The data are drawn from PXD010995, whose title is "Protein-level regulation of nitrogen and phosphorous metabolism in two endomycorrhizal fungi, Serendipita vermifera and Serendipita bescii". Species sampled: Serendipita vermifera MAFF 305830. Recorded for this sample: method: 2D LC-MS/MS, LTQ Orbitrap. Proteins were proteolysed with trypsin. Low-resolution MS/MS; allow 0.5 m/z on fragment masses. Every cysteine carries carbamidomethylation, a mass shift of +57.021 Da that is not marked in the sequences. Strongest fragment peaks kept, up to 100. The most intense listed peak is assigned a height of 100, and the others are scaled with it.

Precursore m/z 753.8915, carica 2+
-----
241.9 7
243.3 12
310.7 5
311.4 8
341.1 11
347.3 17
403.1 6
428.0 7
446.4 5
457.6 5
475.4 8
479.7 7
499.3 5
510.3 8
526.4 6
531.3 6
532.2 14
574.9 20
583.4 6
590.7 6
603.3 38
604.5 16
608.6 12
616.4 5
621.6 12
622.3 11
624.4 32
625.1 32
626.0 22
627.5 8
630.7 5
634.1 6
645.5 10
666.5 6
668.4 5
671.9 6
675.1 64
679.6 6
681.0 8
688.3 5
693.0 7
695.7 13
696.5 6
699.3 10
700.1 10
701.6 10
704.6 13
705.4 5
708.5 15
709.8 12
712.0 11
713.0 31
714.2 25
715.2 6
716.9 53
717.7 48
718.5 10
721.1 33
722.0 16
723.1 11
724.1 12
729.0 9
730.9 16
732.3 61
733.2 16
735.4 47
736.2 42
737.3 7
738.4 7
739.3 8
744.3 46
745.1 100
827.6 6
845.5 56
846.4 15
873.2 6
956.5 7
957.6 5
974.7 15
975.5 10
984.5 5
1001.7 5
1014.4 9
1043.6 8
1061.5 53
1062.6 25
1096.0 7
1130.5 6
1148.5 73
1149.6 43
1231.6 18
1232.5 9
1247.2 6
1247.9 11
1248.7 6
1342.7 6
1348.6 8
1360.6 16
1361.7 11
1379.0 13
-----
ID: SATVSSEIEAEKAGK (near certain, 99%)
Modified residues: none | Molecular formula: C62H107N17O26 | Calculated mass: 1505.7573 Da | Precursor mass error: +7.4 ppm | Explained intensity: 45% | Bonds covered: 11 of 14 | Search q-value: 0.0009 | Measured neutral mass: 1505.768 Da | Order not fixed by the main ion series: S1-A2, K12-G14
Ion assignments: b3-H2O 241.9, b4-H2O 341.1, y4 403.1, y10^2 531.3, y5 532.2, y11^2 574.9, y6 603.3, y6 M+1 604.5, y12^2 624.4, y13^2 675.1, b14^2 681.0, y7 732.3, y7 M+1 733.2, precursor-H2O^2 745.1, y8 845.5, y8 M+1 846.4, y9-H2O 956.5, y9-H2O M+1 957.6, y9 974.7, y10-H2O 1043.6, y10 1061.5, y10 M+1 1062.6, y11-H2O 1130.5, y11 1148.5, y11 M+1 1149.6, b14-H2O 1342.7, y13 1348.6, b14 1360.6, b14 M+1 1361.7